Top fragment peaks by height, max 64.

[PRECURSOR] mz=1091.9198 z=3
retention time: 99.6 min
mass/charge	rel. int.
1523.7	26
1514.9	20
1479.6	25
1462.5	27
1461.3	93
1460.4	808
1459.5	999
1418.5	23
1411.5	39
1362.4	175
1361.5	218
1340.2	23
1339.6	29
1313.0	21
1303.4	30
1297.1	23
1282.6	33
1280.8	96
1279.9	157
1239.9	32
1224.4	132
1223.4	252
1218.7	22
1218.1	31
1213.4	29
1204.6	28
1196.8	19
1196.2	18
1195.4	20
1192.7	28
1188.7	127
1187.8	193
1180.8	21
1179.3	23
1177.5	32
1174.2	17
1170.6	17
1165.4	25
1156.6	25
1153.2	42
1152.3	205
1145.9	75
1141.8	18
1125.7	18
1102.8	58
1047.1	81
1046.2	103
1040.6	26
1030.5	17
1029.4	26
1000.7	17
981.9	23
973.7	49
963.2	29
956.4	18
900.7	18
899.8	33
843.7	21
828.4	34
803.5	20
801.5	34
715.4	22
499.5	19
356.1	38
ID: VGAGAPVYLAAVLEYLTAEILELAGNAARDN[+0.9840]K, 0.35; else VGAGAPVYLAAVLEYLTAEILELAGN[+0.9840]AARDNK, 0.35; else VGAGAPVYLAAVLEYLTAEILELAGNAARDNK picked at isotope +1, 0.15; else other, 0.15
Measured neutral mass: 3272.738 Da
Annotated peaks (best match): [(981.9, "y18 2+"), (1152.3, "y21 2+"), (1187.8, "y22 2+"), (1223.4, "y23 2+"), (1279.9, "y24 2+"), (1361.5, "y25 2+"), (1411.5, "y26 2+"), (1459.5, "y27 2+"), (356.1, "b5"), (715.4, "b8")]

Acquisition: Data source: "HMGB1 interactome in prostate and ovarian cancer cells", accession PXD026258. The biological material was derived from Homo sapiens. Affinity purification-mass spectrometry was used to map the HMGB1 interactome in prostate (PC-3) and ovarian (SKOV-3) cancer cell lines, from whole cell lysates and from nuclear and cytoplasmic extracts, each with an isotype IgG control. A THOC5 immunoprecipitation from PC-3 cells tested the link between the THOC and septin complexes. The sample: material: cancer cells. The protein sample was treated with trypsin for digestion. MS/MS on LTQ Orbitrap Velos, fragmentation by CID. Low-resolution MS/MS; allow 0.5 m/z on fragment masses.